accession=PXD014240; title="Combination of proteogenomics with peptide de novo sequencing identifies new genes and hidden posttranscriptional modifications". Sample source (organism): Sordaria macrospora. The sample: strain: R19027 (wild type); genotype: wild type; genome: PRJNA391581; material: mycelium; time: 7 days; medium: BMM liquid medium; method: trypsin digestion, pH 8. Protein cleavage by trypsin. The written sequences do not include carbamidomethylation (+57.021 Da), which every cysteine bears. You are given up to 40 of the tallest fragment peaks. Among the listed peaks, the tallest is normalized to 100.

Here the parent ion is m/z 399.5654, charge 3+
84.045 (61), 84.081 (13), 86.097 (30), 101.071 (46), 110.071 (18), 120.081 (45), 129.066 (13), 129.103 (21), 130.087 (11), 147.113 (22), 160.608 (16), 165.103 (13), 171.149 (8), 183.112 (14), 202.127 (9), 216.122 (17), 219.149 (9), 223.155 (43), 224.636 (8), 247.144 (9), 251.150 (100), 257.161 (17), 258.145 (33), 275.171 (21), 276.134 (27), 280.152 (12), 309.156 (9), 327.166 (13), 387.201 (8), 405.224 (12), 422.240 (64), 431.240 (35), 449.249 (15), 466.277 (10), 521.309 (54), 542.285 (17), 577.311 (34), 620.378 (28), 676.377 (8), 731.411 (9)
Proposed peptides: {"HIPTQVVFQK": "very high"}
Mods: none
Elemental formula: C56H89N15O14
Theoretical neutral mass: 1195.6713 Da
Precursor error: +2.5 ppm
Explained intensity: 87%
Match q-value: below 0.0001
Source protein: Phosphatidylinositol transfer protein SFH5 (SMACR_03640, A0A8S8ZAY3)
Protein positions: 117-126
Marked peaks: 147.113 y(1), 275.171 y(2), 422.240 y(3), 521.309 y(4), 620.378 y(5), 251.150 b(2), 449.249 b(4), 577.311 b(5), 676.377 b(6), 129.103 y(1)-H2O, 130.087 y(1)-NH3, 257.161 y(2)-H2O, 258.145 y(2)-NH3, 731.411 y(6)-NH3, 431.240 b(4)-H2O, 216.122 b(4)-H2O 2+, 280.152 b(5)-H2O 2+, 223.155 a(2), 219.149 int VF-CO, 247.144 int VF, 276.134 int FQ, 309.156 int PTQ-H2O, 327.166 int PTQ, 84.045 imm(Q-NH3), 84.081 imm(K-NH3), 86.097 imm(L/I), 101.071 imm(Q), 110.071 imm(H), 120.081 imm(F)